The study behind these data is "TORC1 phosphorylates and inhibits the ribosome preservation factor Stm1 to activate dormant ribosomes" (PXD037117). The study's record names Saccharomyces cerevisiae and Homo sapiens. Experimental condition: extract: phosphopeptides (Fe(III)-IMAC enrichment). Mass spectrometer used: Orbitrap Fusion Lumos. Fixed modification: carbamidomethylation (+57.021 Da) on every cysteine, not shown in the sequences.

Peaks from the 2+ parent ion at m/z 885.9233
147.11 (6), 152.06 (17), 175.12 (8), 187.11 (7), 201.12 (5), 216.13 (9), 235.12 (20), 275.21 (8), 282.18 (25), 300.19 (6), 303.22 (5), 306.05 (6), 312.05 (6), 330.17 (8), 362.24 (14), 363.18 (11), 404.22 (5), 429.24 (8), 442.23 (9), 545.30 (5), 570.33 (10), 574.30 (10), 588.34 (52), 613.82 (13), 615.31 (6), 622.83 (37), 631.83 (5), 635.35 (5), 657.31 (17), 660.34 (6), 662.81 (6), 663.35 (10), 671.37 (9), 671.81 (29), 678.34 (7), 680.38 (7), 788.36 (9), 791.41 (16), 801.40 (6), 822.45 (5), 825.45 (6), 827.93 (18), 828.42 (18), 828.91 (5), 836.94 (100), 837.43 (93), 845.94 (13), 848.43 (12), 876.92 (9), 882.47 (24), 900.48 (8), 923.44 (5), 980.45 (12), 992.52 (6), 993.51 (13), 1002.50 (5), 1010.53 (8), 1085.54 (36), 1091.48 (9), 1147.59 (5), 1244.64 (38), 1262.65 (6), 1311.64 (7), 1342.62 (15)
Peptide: VSLEPHQGPGT(ph)PESKK - confident
Mods: phosphorylation on T11
Molecular formula: C73H120N21O28P
Mass error: -1.6 ppm
Share of listed intensity explained: 76%
Stretches of unproven order: V1-S2, P5-H6, P9-G10, P12-E13
Labelled peaks:
147.11,y1+
187.11,b2+
201.12,int(SL)
216.13,int(SK)
235.12,int(PH)
275.21,y2+
282.18,b3-H2O+
300.19,b3+
330.17,int(SLE)
362.24,y3+
363.18,int(PHQ)
429.24,b4+
442.23,int(PESK)
570.33,y5-H2O+
574.30,y11-H3PO4++
588.34,y5+
622.83,y12-H3PO4++
635.35,a6+
662.81,y12-H2O++
663.35,b6+
671.37,y6-H3PO4+
671.81,y12++
791.41,b7+
825.45,y8-H3PO4+
836.94,prec-H3PO4++
837.43,prec-H3PO4++ isotope
848.43,b8+
876.92,prec-H2O++
882.47,y9-H3PO4+
980.45,y9+
1002.50,b10+
1010.53,y10-H3PO4+
1085.54,b11-H3PO4+
1091.48,y10-NH3+
1147.59,y11-H3PO4+
1244.64,y12-H3PO4+
1311.64,b13-H3PO4+
1342.62,y12+